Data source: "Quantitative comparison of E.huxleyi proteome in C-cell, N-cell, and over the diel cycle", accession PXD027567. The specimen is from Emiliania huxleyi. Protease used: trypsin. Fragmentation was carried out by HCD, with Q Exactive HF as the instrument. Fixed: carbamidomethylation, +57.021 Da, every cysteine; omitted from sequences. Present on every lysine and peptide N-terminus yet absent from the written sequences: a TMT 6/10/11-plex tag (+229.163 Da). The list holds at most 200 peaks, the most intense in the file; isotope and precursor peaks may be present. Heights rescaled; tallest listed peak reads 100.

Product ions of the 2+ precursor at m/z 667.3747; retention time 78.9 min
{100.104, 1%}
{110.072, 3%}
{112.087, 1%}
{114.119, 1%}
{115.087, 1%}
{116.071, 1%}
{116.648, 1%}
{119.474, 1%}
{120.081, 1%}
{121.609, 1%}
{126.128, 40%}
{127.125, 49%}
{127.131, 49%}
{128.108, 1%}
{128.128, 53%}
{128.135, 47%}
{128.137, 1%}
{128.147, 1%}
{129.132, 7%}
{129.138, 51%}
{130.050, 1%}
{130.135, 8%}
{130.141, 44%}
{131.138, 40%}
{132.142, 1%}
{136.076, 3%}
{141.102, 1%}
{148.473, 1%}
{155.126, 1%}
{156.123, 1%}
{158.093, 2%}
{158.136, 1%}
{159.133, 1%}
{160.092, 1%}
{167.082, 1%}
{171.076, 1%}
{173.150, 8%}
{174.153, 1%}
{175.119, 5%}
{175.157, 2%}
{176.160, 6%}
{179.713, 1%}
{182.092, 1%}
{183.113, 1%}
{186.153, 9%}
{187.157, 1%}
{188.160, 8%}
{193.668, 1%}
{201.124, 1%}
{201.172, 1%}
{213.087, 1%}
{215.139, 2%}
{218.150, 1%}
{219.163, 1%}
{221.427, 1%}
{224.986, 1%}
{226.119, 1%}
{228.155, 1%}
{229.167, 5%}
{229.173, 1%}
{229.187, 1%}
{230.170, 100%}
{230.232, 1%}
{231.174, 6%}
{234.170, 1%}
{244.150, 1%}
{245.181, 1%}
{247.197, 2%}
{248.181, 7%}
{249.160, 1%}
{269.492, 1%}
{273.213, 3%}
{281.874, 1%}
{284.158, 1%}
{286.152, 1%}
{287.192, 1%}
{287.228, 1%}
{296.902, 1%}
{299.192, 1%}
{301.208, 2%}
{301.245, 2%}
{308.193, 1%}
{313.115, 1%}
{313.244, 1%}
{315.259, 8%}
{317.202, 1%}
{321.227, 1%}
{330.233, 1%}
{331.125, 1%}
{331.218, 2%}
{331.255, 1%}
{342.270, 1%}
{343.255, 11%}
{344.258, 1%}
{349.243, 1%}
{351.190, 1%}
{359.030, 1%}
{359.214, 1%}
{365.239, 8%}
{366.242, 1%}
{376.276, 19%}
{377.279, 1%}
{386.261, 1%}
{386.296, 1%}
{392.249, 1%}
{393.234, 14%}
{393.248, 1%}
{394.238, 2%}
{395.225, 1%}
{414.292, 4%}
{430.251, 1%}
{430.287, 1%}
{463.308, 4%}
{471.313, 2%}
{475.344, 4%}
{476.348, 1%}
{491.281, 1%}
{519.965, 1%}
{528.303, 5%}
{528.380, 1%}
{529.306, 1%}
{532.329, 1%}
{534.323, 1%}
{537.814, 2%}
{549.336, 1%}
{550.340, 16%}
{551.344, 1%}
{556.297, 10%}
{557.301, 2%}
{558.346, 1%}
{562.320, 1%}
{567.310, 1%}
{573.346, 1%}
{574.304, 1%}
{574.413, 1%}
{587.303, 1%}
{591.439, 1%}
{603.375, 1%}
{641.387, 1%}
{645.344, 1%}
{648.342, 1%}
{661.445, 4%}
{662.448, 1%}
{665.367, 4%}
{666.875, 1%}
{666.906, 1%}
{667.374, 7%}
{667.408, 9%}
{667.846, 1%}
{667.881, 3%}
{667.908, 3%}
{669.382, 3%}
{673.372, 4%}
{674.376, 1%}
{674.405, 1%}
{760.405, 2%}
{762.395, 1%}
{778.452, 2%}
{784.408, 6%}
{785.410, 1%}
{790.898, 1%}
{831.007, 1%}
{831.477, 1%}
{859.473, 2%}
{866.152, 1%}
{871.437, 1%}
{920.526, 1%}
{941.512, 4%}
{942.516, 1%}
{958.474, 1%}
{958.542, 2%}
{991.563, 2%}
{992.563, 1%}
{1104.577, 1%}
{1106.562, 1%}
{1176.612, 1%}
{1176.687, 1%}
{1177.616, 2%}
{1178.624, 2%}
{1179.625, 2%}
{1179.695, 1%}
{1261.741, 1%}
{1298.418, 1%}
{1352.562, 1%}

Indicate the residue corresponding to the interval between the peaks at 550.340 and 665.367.
A gap of 115.027 fits aspartate (D), residue mass 115.027.

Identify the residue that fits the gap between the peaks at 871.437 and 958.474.
Gap: 87.037 | Match: serine (S) | Residue mass: 87.032

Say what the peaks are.
376.276,y1 +K
463.308,y2 +S
550.340,y3 +S
665.367,y4 +D
778.452,y5 +I
941.512,y6 +Y
393.234,b1 +Y
556.297,b2 +Y
669.382,b3 +I
784.408,b4 +D
871.437,b5 +S
958.474,b6 +S
532.329,y3-H2O
648.342,y4-NH3
365.239,a1
528.303,a2
641.387,a3
667.374,precursor²⁺
136.076,imm(Y)
230.170,cleaved tag
126.128,reporter
127.125,reporter
127.131,reporter
128.128,reporter
128.135,reporter
128.137,reporter
129.132,reporter
129.138,reporter
130.135,reporter
130.141,reporter
131.138,reporter
132.142,reporter iso1
231.174,cleaved tag iso1
366.242,a1 iso1
377.279,y1 iso1
394.238,b1 iso1
529.306,a2 iso1
551.344,y3 iso1
557.301,b2 iso1
667.881,precursor²⁺ iso1
785.410,b4 iso1
942.516,y6 iso1

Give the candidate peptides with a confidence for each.
YYIDSSK (0.99)

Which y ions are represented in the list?
y1, y2, y3, y4, y5 and y6.

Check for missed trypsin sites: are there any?
No.

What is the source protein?
dTDP-glucose 4,6-dehydratase (TGD, R1ESH1), residues 314 to 320 (not unique: other genes encoding it, 3).

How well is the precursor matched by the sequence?
Referenced to the computed m/z of 667.3738, the error is +1.3 ppm.